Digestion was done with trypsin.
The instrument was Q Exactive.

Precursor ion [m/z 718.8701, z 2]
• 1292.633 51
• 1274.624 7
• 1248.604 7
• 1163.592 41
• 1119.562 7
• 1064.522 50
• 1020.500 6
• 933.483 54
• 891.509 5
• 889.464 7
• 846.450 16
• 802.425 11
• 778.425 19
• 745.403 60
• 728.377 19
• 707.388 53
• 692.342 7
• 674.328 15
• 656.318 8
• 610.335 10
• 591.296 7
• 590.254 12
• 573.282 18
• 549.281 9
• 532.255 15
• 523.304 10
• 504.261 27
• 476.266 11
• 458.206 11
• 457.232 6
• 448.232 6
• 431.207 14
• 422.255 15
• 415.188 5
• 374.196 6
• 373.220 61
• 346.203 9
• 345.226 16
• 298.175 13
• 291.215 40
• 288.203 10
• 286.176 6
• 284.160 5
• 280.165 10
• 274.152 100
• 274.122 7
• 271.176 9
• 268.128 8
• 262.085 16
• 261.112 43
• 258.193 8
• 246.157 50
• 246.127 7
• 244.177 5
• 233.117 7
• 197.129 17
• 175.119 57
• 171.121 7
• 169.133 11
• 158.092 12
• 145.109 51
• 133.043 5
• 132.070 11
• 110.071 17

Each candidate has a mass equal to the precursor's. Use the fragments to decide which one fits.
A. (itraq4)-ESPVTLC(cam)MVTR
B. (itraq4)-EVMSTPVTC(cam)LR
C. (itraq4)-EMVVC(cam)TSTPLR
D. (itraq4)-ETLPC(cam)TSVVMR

Choose B, (itraq4)-EVMSTPVTC(cam)LR. A count of matched b and y ions gives 3 for A, 14 for B, 6 for C and 3 for D.

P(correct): 99%
Ion assignments:
b1	274.152
b2	373.220
y6	745.403
y1	175.119
y8	933.483
tag ion	145.109
a1	246.157
y9	1064.522
y10	1163.592
b3	504.261
y6-NH3	728.377
b4-H2O	573.282
int(PV)	197.129
int(TC(cam))	262.085
y7	846.450
a2	345.226
b5-H2O	674.328
y4-NH3	532.255
y3-NH3	431.207
int(TPV)	298.175
y1-NH3	158.092
a3	476.266
int(PVTC(cam))	458.206
int(PV-CO)	169.133
int(TPV-H2O)	280.165
y2	288.203
y2-NH3	271.176
y4	549.281
int(C(cam)L-CO)	246.127
int(C(cam)L)	274.122
b4	591.296
b5	692.342
y3	448.232
C(cam) immonium	133.043